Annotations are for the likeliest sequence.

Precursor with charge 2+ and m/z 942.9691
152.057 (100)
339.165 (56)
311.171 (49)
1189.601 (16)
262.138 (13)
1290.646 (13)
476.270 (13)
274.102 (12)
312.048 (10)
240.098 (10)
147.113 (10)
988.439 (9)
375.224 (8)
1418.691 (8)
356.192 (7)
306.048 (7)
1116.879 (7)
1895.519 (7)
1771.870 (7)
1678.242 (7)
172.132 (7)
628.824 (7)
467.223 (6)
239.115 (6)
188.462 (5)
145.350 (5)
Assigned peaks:
- y(1), 147.11
- b(3), 240.10
- y(2), 262.14
- a(4), 311.17
- b(4), 339.17
- int(VQQ), 356.19
- y(3), 375.22
- b(5), 467.22
- y(4), 476.27
- y(10), 1189.60
- y(11), 1290.65
- y(12), 1418.69
Proposed sequence: [-17.0265]-QGAVQQTSQEQQLTLDK (confidence 99%)
Mods: cyclisation to pyroglutamate on the N-terminus
Formula: C78H129N23O31
Precursor error: +0.6 ppm
Explained intensity: 52%
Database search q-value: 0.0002
Organism: Caenorhabditis elegans
Neutral mass: 1883.924 Da

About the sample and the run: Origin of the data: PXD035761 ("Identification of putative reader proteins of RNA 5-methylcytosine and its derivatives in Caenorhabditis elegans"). Sample species: Caenorhabditis elegans. Sample conditions: material: whole worm lysate, RNA bait pulldown; time: gravid adult; medium: NGM plates with E. coli HB101. The peptides result from digestion with trypsin. Note that the instrument was Q Exactive. Multiply charged fragments may be listed at their singly charged m/z, since the data were charge-deconvoluted.